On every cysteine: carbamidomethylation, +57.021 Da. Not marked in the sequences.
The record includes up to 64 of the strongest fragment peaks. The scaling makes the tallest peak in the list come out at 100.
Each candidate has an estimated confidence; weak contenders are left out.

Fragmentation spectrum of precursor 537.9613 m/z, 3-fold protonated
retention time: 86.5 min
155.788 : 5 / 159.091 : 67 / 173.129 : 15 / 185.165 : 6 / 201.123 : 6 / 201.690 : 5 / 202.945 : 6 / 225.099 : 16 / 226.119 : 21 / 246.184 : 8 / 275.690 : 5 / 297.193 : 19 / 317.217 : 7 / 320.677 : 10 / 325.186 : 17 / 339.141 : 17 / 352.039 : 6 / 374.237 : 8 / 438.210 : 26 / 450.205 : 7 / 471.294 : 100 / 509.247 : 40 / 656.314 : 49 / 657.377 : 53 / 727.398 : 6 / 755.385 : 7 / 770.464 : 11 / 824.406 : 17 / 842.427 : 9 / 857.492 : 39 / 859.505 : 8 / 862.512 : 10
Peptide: SHNVAFVSLWPGAVK
Match confidence: near certain
Could also be: -
Chemical formula: C76H114N20O19 | Theoretical neutral mass: 1610.8569 Da | Mass error: +3.2 ppm | Bond coverage: 12 of 14 | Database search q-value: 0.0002 | From protein: Dehydrogenase/reductase SDR family member 1 (RvY_01448-1, A0A1D1UGC3) | Position in protein: 194-208 | Protein's organism: Ramazzottius varieornatus | Measured neutral mass: 1610.862 Da
Fragment assignments:
471.294 → y5
159.091 → imm W
657.377 → y6
656.314 → b6
509.247 → b5
857.492 → y8
438.210 → b4
226.119 → int PGA
325.186 → int PGAV
339.141 → b3
824.406 → b8-H2O
225.099 → b2
173.129 → int SL-CO
770.464 → y7
320.677 → y6-NH3^2
842.427 → b8
246.184 → y2
374.237 → y4
755.385 → b7
317.217 → y3
201.123 → int SL

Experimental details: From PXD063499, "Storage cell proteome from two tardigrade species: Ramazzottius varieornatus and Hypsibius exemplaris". The study covers Ramazzottius varieornatus and Hypsibius exemplaris. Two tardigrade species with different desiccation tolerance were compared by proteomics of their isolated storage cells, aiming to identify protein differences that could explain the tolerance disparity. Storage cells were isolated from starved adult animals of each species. Recorded for this sample: material: storage cells; treatment: starved 48 h. For digestion, trypsin was used. Fragment spectra were generated by HCD and measured on Orbitrap Exploris 480.